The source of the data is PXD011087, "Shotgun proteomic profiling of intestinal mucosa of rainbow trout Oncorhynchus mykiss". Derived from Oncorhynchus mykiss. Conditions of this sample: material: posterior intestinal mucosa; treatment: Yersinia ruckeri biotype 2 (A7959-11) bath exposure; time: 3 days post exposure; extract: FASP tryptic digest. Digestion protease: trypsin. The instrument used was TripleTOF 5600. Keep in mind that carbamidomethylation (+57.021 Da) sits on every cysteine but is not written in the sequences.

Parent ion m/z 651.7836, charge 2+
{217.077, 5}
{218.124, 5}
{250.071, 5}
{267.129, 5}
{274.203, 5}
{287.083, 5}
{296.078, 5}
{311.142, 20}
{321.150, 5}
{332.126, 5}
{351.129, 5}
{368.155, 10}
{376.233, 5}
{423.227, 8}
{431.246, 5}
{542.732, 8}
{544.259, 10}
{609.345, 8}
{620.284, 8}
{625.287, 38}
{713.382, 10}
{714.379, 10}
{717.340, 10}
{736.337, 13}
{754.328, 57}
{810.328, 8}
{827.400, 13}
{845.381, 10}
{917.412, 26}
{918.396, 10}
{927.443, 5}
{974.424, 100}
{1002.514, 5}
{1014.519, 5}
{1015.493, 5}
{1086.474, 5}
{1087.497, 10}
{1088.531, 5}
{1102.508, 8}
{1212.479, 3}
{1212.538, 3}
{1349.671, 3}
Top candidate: EAQGYESDTFR
Estimated probability: 99%
Modified residues: none; Formula: C55H79N15O22; Calculated monoisotopic mass: 1301.5524 Da; Mass error: +0.2 ppm; Explained intensity: 54%; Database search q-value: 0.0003; Neutral mass: 1301.553 Da; Stretches of unproven order: E1-Q3, S7-D8, T9-R11
Peak identities:
423.23  y3
625.29  y5
754.33  y6
917.41  y7
974.42  y8
736.34  y6-H2O
542.73  y9-H2O++
368.16  b4-H2O
217.08  int(ES)